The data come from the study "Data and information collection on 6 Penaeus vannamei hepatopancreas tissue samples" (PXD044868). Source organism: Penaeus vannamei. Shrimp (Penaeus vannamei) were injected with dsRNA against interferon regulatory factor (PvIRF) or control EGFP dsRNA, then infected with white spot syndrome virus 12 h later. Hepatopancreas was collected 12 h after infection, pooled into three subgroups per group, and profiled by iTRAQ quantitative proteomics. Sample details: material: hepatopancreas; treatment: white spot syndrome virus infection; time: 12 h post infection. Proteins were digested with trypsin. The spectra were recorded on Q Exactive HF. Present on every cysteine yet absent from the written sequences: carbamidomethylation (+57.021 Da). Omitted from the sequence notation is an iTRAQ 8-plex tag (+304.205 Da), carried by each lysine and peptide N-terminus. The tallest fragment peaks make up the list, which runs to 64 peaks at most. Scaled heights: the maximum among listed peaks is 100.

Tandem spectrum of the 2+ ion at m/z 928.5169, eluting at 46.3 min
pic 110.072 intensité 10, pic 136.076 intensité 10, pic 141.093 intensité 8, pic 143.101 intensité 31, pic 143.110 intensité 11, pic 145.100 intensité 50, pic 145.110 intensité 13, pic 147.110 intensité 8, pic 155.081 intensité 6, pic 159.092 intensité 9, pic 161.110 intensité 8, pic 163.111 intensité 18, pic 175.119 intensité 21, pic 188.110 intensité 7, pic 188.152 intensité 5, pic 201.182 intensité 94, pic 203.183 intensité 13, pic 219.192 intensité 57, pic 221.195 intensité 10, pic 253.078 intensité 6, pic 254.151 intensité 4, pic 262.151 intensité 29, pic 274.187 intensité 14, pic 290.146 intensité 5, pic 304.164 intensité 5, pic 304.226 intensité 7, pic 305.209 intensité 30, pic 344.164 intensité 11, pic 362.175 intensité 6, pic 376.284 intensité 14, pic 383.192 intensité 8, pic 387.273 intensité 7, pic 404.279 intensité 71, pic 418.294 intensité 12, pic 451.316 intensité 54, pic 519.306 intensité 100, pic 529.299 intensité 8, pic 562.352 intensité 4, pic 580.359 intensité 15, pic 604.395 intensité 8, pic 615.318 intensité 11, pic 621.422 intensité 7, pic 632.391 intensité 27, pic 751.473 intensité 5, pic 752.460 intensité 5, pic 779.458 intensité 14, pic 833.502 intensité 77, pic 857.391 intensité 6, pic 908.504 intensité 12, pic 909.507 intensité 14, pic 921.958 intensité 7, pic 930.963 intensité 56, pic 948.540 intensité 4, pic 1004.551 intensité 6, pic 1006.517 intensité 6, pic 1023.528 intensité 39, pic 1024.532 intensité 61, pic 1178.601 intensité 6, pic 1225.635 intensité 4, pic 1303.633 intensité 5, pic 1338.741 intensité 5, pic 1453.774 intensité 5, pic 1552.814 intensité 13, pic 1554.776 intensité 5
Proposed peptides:
* VDLFEDPGVEK (high, 99%)
Calculated mass: 1855.0189 Da | From protein: N-acetyltransferase domain-containing protein (C7M84_017914, A0A3R7M0R4) | Position in protein: 298-308 | Protein's organism: Penaeus vannamei | Precursor neutral mass: 1855.019 Da | Order not shown by the fragments: P7-V9
Ion assignments:
254.15 internal PGV
376.28 a1
383.19 internal PGVE
404.28 b1
451.32 y1
519.31 b2
562.35 y2-H2O
580.36 y2
604.40 a3
632.39 b3
779.46 b4
833.50 y5
908.50 b5
948.54 y6
1023.53 b6